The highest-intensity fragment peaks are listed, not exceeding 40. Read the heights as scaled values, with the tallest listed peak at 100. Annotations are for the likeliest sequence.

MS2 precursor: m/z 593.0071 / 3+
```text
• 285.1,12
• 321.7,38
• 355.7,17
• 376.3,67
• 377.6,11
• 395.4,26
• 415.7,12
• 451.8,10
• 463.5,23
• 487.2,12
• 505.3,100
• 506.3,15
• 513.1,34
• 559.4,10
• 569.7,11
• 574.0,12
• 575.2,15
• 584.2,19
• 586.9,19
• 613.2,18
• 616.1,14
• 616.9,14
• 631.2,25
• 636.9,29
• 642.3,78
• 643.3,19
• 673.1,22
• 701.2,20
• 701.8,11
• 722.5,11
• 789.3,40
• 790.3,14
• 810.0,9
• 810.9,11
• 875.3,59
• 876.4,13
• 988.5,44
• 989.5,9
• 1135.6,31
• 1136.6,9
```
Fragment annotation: 505.3 = y2 | 642.3 = y3 | 376.3 = y1 | 875.3 = b6 | 988.5 = b7 | 789.3 = y4 | 321.7 = y3 2+ | 1135.6 = b8 | 636.9 = b9 2+ | 395.4 = y4 2+ | 631.2 = b4 | 701.2 = b10 2+ | 586.9 = prec-H2O 3+ | 643.3 = y3 iso1 | 613.2 = b4-H2O | 355.7 = b5-H2O 2+ | 506.3 = y2 iso1 | 790.3 = y4 iso1 | 876.4 = b6 iso1 | 487.2 = y2-H2O | 574.0 = y7 2+ | 451.8 = y5 2+ | 559.4 = b8-H2O 2+ | 989.5 = b7 iso1 | 1136.6 = b8 iso1
Match: [TMT6plex]-NLSSPFIFHEK[TMT6plex]
Reliability: almost certain
Modifications: a TMT 6/10/11-plex tag on the N-terminus and a TMT 6/10/11-plex tag on K11
Error: +1.1 ppm
Taxon: Homo sapiens
Order not fixed by the main ion series: N1-S4, P5-F6

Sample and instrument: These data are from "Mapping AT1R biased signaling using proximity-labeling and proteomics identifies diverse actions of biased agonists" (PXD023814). Sample species: Homo sapiens. Enzyme used for proteolysis: trypsin. Ion dissociation was performed by CID. Fragments were measured at unit resolution, so match them within 0.5 m/z.